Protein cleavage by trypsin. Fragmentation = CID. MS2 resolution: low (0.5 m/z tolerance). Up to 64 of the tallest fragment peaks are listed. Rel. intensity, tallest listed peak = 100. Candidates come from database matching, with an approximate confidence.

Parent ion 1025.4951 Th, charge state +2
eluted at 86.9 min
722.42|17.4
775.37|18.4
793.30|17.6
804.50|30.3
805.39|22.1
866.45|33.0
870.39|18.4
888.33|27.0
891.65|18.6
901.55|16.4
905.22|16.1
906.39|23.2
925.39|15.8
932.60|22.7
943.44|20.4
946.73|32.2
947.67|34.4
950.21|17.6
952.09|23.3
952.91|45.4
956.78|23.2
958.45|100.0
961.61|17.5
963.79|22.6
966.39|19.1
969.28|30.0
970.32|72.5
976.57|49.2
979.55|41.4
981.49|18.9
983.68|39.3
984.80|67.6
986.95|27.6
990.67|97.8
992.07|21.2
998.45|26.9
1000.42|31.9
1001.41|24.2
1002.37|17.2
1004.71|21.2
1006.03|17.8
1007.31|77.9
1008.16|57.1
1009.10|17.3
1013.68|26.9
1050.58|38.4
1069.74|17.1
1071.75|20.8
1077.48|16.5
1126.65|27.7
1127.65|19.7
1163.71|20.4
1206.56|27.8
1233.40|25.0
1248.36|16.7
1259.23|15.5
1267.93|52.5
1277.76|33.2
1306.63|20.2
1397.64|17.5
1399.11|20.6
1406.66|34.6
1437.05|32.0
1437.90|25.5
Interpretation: ASC[Carbamidomethyl]PDLENIAGSLVAETFR 70%; else another sequence or form 30%
Precursor neutral mass: 2048.976 Da
Annotation: 722.42 = y6 | 866.45 = y16 2+ | 870.39 = b8-NH3 | 946.73 = y17 2+ | 979.55 = y9 | 1000.42 = b9 | 1001.41 = b9 M+1 | 1050.58 = y10 | 1163.71 = y11 | 1277.76 = y12 | 1406.66 = y13